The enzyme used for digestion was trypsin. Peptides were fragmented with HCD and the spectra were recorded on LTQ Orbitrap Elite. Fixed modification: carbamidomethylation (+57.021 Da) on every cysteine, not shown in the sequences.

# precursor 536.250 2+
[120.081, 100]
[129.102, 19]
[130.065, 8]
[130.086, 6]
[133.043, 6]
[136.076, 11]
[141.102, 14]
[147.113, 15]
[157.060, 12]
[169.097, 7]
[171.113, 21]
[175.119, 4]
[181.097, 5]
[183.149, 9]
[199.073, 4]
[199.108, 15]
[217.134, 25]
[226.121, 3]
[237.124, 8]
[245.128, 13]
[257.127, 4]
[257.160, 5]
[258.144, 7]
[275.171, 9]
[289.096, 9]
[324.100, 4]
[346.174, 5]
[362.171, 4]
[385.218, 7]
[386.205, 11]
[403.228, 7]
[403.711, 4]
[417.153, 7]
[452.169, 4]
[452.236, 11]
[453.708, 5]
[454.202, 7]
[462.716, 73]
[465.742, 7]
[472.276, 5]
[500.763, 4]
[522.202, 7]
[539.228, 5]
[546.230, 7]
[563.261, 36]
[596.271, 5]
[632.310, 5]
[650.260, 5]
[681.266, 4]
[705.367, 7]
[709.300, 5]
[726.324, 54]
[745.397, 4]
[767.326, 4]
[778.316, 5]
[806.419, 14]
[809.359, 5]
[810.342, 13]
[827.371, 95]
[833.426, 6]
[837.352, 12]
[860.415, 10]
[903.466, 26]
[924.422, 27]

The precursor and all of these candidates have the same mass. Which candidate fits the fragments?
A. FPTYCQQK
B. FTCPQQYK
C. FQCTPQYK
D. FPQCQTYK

Candidate A. The b and y ions that match come to 10 for A, 3 for B, 3 for C and 5 for D.

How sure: very strong, 99%
Annotation: {"y1 +K": 147.113, "y2 +Q": 275.171, "y3 +Q": 403.228, "y4 +C": 563.261, "y5 +Y": 726.324, "y6 +T": 827.371, "y7 +P": 924.422, "y7++": 462.716, "b2 +FP": 245.128, "b3 +T": 346.174, "y1-H2O": 129.102, "y1-NH3": 130.086, "y2-H2O": 257.160, "y2-NH3": 258.144, "y3-H2O": 385.218, "y3-NH3": 386.205, "y4-NH3": 546.230, "y5-NH3": 709.300, "y6-H2O": 809.359, "y6-NH3": 810.342, "y7-H2O++": 453.708, "y7-NH3++": 454.202, "a2": 217.134, "internal-PT-CO": 171.113, "internal-PT-H2O": 181.097, "internal-PT": 199.108, "internal-QQ": 257.127, "internal-CQ": 289.096, "internal-YC": 324.100, "internal-PTY": 362.171, "internal-CQQ": 417.153, "internal-PTYC": 522.202, "internal-PTYCQ": 650.260, "internal-PTYCQQ": 778.316, "imm F": 120.081, "imm C(cam)": 133.043, "imm Y": 136.076}